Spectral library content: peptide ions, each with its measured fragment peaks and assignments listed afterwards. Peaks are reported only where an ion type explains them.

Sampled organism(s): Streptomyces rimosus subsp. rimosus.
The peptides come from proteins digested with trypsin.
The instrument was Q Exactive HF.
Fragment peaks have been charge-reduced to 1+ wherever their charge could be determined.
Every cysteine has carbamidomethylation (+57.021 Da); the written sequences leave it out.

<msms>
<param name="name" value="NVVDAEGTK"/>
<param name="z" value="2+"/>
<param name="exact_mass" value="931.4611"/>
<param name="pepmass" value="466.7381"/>
<mass>72.08 84.08 87.06 88.04 102.06 129.10 130.09 147.11 159.08 186.12 187.07 187.11 201.09 209.10 214.12 215.10 230.15 248.16 258.11 286.14 287.17 305.18 313.19 316.11 373.14 416.22 434.23 487.25 505.26 602.28 620.29 701.35 719.36</mass>
<int>42 3 6 17 1 8 2 8 1 100 2 2 1 1 23 3 1 5 1 2 2 19 2 1 1 3 5 2 17 2 24 4 46</int>
<assignment>"imm(V)" "imm(K-NH3)" "a(1)" "imm(D)" "imm(E)" "y(1)-H2O" "y(1)-NH3" "y(1)" "int. GT" "a(2)" "int. DA" "int. VD-CO" "int. AE" "y(4)-NH3²⁺" "b(2)" "int. VD" "y(2)-H2O" "y(2)" "int. AEG" "int. VDA" "y(3)-H2O" "y(3)" "b(3)" "int. DAE" "int. DAEG" "y(4)-H2O" "y(4)" "y(5)-H2O" "y(5)" "y(6)-H2O" "y(6)" "y(7)-H2O" "y(7)"</assignment>
</msms>
Confidence in the match: 99%